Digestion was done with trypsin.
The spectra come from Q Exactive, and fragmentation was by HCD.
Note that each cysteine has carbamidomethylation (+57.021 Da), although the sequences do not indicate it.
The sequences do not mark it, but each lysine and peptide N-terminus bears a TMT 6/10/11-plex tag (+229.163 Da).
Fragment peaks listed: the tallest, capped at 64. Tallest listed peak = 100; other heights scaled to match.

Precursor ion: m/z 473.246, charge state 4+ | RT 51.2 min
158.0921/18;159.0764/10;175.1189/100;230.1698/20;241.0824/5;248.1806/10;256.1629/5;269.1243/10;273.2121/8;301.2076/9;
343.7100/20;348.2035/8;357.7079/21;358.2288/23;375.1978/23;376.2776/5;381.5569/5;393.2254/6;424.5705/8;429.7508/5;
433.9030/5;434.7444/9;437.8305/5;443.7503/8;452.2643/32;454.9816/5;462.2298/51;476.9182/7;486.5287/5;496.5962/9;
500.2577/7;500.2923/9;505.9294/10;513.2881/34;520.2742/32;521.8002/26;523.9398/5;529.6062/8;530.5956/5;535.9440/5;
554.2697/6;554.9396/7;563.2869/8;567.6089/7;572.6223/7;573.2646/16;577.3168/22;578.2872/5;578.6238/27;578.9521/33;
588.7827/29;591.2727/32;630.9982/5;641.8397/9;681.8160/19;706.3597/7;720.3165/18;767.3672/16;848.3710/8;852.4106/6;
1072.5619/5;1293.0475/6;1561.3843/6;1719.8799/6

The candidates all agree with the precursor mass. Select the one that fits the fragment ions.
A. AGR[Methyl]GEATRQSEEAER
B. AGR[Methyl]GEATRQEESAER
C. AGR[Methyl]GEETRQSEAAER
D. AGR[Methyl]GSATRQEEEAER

B, namely AGR[Methyl]GEATRQEESAER. Matched b and y fragment ions: 17 for A, 21 for B, 11 for C and 9 for D.

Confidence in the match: 0.90
Fragment annotation:
m/z 175.12: y1
m/z 375.20: y3
m/z 462.23: y4
m/z 591.27: y5
m/z 720.32: y6
m/z 848.37: y7
m/z 588.78: y10 2+
m/z 681.82: y12 2+
m/z 530.60: y14 3+
m/z 301.21: b1
m/z 358.23: b2
m/z 357.71: b5 2+
m/z 393.23: b6 2+
m/z 443.75: b7 2+
m/z 521.80: b8 2+
m/z 348.20: b8 3+
m/z 433.90: b10 3+
m/z 476.92: b11 3+
m/z 505.93: b12 3+
m/z 529.61: b13 3+
m/z 572.62: b14 3+
m/z 158.09: y1-NH3
m/z 573.26: y5-H2O
m/z 256.16: b3-NH3 2+
m/z 434.74: b7-H2O 2+
m/z 513.29: b8-NH3 2+
m/z 577.32: b9-NH3 2+
m/z 641.84: b10-NH3 2+
m/z 706.36: b11-NH3 2+
m/z 273.21: a1
m/z 159.08: int(SA)
m/z 230.17: tag ion